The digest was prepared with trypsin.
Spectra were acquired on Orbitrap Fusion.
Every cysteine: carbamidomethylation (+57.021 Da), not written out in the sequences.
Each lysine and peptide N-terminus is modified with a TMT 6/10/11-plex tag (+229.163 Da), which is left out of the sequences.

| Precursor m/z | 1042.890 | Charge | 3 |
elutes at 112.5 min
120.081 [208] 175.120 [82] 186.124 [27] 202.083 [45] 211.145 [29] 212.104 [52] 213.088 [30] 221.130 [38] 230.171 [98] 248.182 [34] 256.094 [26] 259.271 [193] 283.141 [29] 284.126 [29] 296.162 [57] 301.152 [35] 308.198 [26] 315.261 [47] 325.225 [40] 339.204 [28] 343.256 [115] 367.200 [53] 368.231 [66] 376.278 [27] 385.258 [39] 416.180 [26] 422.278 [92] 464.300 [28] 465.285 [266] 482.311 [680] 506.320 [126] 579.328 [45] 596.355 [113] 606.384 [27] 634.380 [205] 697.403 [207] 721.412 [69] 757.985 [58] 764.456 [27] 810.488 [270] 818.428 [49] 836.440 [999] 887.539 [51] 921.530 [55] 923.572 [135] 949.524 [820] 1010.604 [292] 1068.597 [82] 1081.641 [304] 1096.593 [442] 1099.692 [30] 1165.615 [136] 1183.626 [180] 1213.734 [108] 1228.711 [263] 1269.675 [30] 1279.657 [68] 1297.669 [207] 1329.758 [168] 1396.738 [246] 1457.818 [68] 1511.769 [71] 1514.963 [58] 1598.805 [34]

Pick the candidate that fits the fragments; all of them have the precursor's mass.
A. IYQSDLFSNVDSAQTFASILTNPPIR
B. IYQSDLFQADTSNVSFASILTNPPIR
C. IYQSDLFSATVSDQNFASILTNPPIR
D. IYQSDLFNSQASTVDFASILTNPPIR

Answer: A (IYQSDLFSNVDSAQTFASILTNPPIR). Ion types: b and y; matched: 24 for A, 19 for B, 18 for C and 18 for D.

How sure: 90%
Fragment assignments: 836.440 is b_5, 949.524 is b_6, 482.311 is y_4, 1096.593 is b_7, 1081.641 is y_10, 1010.604 is y_9, 810.488 is y_7, 465.285 is y_4-NH3, 1228.711 is y_11, 1396.738 is b_10, 120.081 is imm(F), 697.403 is y_6, 1297.669 is b_9, 634.380 is b_3, 1183.626 is b_8, 1329.758 is y_12, 1165.615 is b_8-H2O, 923.572 is y_8, 506.320 is b_2, 343.256 is b_1, 596.355 is y_5, 230.171 is whole tag, 1068.597 is a_7, 175.120 is y_1, 1511.769 is b_11, 721.412 is b_4, 1457.818 is y_13, 1279.657 is b_9-H2O, 368.231 is y_3-NH3, 921.530 is a_6, 212.104 is NP internal, 818.428 is b_5-H2O, 315.261 is a_1, 202.083 is SN internal, 579.328 is y_5-NH3, 385.258 is y_3, 301.152 is SNV internal, 1598.805 is b_12, 1269.675 is a_9, 283.141 is SNV-H2O internal, 211.145 is PI internal, 464.300 is y_4-H2O, 606.384 is a_3, 416.180 is SNVD internal, 308.198 is PPI internal